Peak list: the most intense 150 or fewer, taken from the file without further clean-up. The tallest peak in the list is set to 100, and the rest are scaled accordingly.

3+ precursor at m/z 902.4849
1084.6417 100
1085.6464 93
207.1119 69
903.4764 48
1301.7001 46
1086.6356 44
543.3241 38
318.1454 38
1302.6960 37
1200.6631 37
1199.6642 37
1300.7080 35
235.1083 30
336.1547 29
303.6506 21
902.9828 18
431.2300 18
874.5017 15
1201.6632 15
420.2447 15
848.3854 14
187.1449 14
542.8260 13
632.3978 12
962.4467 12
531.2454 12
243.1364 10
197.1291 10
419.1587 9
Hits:
1. SFTISSNEILEALTDPLNQIVSSVK 0.90
Formula: C119H197N29O42 | Theoretical neutral mass: 2704.4171 Da | Share of listed intensity explained: 76% | Backbone bonds with an ion: 8 of 24 | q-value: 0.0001
Peak labels:
a2: 207.11
b2: 235.11
internal EI: 243.14
b3-H2O: 318.15
b3: 336.15
y4: 420.24
b4-H2O: 431.23
y10(2+): 542.83
y6: 632.40
b8-H2O: 848.39
y8: 874.50
b9-NH3: 962.45
y10: 1084.64
y10 iso1: 1085.65
y11: 1199.66
y11 iso1: 1200.66
y11 iso2: 1201.66
y12: 1300.71
y12 iso1: 1301.70
y12 iso2: 1302.70

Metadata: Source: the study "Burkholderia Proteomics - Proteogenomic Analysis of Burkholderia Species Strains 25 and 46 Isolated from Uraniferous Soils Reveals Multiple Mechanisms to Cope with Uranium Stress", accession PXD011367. In terms of species, the sample is from Burkholderia sp. H5.7(2011). Sample conditions: strain: SRS-46; genome: SAMN08567954; material: cells; treatment: untreated (no uranium); dose: 0 µM uranium; time: 1 day; medium: 4 M medium with 0.04% yeast extract. Peptides were generated by digestion with trypsin. The instrument in this experiment was Q Exactive.